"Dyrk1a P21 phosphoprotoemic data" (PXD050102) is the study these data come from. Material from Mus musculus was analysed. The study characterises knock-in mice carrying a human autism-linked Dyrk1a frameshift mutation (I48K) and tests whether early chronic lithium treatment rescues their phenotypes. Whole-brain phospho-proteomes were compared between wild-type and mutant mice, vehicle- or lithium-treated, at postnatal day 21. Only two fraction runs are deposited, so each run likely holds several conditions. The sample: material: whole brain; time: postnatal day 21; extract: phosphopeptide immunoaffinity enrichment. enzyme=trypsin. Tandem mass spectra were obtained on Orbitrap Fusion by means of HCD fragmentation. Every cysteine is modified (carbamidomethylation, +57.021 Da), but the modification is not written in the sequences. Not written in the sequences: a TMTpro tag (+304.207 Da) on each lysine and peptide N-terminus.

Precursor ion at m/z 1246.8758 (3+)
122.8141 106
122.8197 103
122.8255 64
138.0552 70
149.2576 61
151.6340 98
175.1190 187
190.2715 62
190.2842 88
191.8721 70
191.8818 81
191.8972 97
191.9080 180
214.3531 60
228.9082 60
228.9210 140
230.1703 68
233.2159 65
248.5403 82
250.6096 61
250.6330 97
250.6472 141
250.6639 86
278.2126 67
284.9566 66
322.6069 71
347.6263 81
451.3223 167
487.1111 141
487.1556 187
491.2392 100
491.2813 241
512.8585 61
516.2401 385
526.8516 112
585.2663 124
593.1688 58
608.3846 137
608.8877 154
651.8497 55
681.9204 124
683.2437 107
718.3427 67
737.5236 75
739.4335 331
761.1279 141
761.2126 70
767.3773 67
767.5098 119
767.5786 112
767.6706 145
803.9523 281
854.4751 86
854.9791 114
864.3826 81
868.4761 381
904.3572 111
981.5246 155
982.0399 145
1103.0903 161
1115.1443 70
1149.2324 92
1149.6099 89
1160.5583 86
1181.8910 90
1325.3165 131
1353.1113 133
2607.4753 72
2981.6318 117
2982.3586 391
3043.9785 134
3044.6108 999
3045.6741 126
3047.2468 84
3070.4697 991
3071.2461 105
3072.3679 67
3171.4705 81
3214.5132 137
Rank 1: KTTLYFDEEPELEM[+15.9949]ES[+79.9663]LT[+79.9663]DS[+79.9663]PEDR - likely, 80%
Annotation:
175.1190  y1 +R
516.2401  y4 +PED
683.2437  y5 +S[+79.9663]
737.5236  b1 +K
526.8516  b4 2+ +TTL
608.3846  b5 2+ +Y
681.9204  b6 2+ +F
739.4335  b7 2+ +D
803.9523  b8 2+ +E
868.4761  b9 2+ +E
981.5246  b11 2+ +PE
585.2663  y5-H3PO4
608.8877  b5 2+ M+1